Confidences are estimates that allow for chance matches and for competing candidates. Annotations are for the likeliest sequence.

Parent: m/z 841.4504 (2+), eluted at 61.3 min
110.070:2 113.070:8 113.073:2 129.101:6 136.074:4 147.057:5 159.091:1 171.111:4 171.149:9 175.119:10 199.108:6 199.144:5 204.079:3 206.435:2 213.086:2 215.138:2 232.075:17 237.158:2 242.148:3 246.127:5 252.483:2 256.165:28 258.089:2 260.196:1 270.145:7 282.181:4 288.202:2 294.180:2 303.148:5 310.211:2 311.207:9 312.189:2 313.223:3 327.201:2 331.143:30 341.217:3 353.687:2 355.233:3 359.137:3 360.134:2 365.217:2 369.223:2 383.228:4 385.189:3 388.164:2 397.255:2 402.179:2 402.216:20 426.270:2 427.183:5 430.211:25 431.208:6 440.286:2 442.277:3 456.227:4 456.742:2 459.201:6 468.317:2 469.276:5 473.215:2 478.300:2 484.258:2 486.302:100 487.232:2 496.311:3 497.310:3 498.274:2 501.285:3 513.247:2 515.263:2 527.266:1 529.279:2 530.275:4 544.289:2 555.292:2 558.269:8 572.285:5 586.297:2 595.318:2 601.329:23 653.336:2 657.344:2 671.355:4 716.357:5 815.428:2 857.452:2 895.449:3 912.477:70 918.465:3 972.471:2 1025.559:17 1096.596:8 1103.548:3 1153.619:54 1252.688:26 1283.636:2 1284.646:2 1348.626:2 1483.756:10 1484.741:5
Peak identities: 171.11 (internal PT-CO) | 175.12 (y1) | 199.11 (internal PT) | 213.09 (internal DP) | 215.14 (internal TL) | 242.15 (b2) | 282.18 (internal ALP) | 288.20 (y2) | 294.18 (internal PTL-H2O) | 310.21 (internal LPV) | 312.19 (internal PTL) | 341.22 (internal VGAL) | 402.22 (a4) | 427.18 (internal PVDD) | 430.21 (b4) | 456.74 (y8 2+) | 469.28 (y4-NH3) | 486.30 (y4) | 501.29 (a5) | 529.28 (b5) | 586.30 (b6) | 601.33 (y5) | 716.36 (y6) | 815.43 (y7) | 895.45 (y8-NH3) | 912.48 (y8) | 1025.56 (y9) | 1096.60 (y10) | 1153.62 (y11) | 1252.69 (y12)
Candidate peptides:
1) [+43.0058]-VVGMVGALPVDDPTLR [very strong, 99%]
Mods: carbamylation on the N-terminus; Elemental formula: C73H124N20O23S; Mass error: -0.4 ppm; Explained intensity: 58%; Protein match: N-acetyltransferase 8 (NAT8, Q9UHE5); Location: 118-133; Order not shown by the fragments: V1-V2, G3-M4, P13-T14

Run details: Species: Homo sapiens. Conditions of this sample: clinical group: histologically normal; time: adult; material: kidney; extract: SDS-PAGE gel protein fractionation; method: gel fractionation, LTQ Orbitrap Elite; fraction: 28. Protease: trypsin. Fragment ions were generated by HCD.